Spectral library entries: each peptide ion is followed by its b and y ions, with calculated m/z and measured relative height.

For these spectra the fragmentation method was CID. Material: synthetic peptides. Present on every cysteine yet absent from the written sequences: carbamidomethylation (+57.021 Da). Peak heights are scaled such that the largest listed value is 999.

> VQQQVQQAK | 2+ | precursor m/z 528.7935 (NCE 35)
> 218.150|50 (y(2))
> 228.134|290 (b(2))
> 346.208|130 (y(3))
> 351.201|30 (y(6)++)
> 356.193|80 (b(3))
> 415.230|160 (y(7)++)
> 474.267|320 (y(4))
> 479.259|200 (y(8)++)
> 484.251|130 (b(4))
> 573.336|200 (y(5))
> 583.320|120 (b(5))
> 701.394|270 (y(6))
> 711.378|130 (b(6))
> 829.453|999 (y(7))
> 839.437|70 (b(7))
> 910.474|100 (b(8))

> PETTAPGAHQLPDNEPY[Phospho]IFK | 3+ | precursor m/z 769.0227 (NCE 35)
> 227.103|40 (b(2))
> 294.181|20 (y(2))
> 325.651|20 (y(4)++)
> 328.150|70 (b(3))
> 374.177|20 (y(5)++)
> 407.265|10 (y(3))
> 429.198|20 (b(4))
> 431.706|30 (b(9)++)
> 495.720|110 (y(7)++)
> 500.235|80 (b(5))
> 552.278|110 (b(11)++)
> 553.234|30 (y(8)++)
> 597.288|20 (b(6))
> 600.804|30 (b(12)++)
> 601.760|210 (y(9)++)
> 650.295|40 (y(4))
> 654.309|40 (b(7))
> 658.302|160 (y(10)++)
> 715.339|90 (b(14)++)
> 722.331|60 (y(11)++)
> 725.346|100 (b(8))
> 747.348|300 (y(5))
> 779.860|30 (b(15)++)
> 790.861|50 (y(12)++)
> 826.379|80 (y(13)++)
> 828.387|30 (b(16)++)
> 854.890|110 (y(14)++)
> 862.405|60 (b(9))
> 876.390|20 (y(6))
> 903.417|999 (y(15)++)
> 938.935|140 (y(16)++)
> 949.901|50 (b(17)++)
> 989.459|290 (y(17)++)
> 990.464|190 (b(10))
> 1006.443|50 (b(18)++)
> 1039.983|849 (y(18)++)
> 1079.978|80 (b(19)++)
> 1103.548|90 (b(11))
> 1104.504|90 (y(19)++)
> 1105.460|40 (y(8))
> 1200.601|10 (b(12))
> 1202.513|390 (y(9))
> 1315.628|50 (b(13))

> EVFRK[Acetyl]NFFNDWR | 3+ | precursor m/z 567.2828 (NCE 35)
> 175.119|20 (y(1))
> 181.103|30 (y(2)++)
> 229.118|10 (b(2))
> 295.638|20 (y(4)++)
> 351.700|20 (b(5)++)
> 361.198|190 (y(2))
> 369.172|120 (y(5)++)
> 376.187|20 (b(3))
> 408.722|40 (b(6)++)
> 442.706|80 (y(6)++)
> 476.225|130 (y(3))
> 482.256|390 (b(7)++)
> 499.728|30 (y(7)++)
> 532.288|50 (b(4))
> 555.790|999 (b(8)++)
> 584.780|20 (y(8)++)
> 590.268|420 (y(4))
> 612.812|20 (b(9)++)
> 662.831|120 (y(9)++)
> 670.325|90 (b(10)++)
> 702.393|20 (b(5))
> 736.365|280 (y(10)++)
> 737.337|420 (y(5))
> 763.365|30 (b(11)++)
> 785.899|40 (y(11)++)
> 816.436|70 (b(6))
> 884.405|60 (y(6))
> 963.505|120 (b(7))
> 998.448|10 (y(7))

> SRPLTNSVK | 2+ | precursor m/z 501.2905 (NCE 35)
> 147.113|60 (y(1))
> 227.642|310 (b(4)++)
> 244.140|210 (b(2))
> 246.181|70 (y(2))
> 331.198|250 (y(6)++)
> 333.213|70 (y(3))
> 335.188|20 (b(6)++)
> 378.704|230 (b(7)++)
> 379.724|90 (y(7)++)
> 428.238|100 (b(8)++)
> 447.256|70 (y(4))
> 454.277|80 (b(4))
> 457.775|40 (y(8)++)
> 548.304|70 (y(5))
> 555.325|90 (b(5))
> 661.388|20 (y(6))
> 669.368|180 (b(6))
> 756.400|519 (b(7))
> 758.441|829 (y(7))
> 855.468|999 (b(8))